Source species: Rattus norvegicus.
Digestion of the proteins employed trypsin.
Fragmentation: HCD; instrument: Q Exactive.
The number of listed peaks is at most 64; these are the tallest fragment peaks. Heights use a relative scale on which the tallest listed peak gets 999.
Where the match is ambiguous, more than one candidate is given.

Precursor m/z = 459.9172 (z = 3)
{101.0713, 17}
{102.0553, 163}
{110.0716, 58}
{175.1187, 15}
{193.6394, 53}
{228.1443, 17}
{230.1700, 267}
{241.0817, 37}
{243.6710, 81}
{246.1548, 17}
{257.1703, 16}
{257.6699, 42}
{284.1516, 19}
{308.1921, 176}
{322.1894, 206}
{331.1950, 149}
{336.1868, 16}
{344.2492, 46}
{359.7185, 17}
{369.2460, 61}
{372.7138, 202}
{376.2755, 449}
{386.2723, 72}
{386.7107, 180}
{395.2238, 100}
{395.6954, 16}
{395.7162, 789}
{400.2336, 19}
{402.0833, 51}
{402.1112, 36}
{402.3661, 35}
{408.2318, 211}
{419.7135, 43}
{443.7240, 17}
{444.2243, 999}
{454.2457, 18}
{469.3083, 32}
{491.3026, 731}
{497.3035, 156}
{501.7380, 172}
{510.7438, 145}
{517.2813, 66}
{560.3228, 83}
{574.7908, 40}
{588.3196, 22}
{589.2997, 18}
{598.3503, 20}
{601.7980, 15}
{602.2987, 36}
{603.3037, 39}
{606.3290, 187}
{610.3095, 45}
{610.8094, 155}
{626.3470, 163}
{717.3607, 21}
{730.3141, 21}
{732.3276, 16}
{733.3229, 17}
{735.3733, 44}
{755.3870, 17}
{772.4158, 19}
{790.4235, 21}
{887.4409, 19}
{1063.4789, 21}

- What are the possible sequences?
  {"(tmt)-RQEEN(deam)DK(tmt)": "99%"}

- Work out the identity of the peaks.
  101.0713 Q immonium
102.0553 E immonium
193.6394 b1++
230.1700 tag ion
246.1548 y2++
257.6699 b2++
322.1894 b3++
376.2755 y1
386.2723 b1
386.7107 b4++
444.2243 b5++
454.2457 precursor-NH3+++
491.3026 y2
497.3035 b2-NH3
501.7380 b6++
588.3196 y3-H2O
589.2997 y3-NH3
606.3290 y3
626.3470 b3-NH3
717.3607 y4-H2O
735.3733 y4
755.3870 b4-NH3
772.4158 b4
887.4409 b5

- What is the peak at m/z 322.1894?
  Identity of m/z 322.1894: b3++ - the first 3 residues (RQE), charge 2+.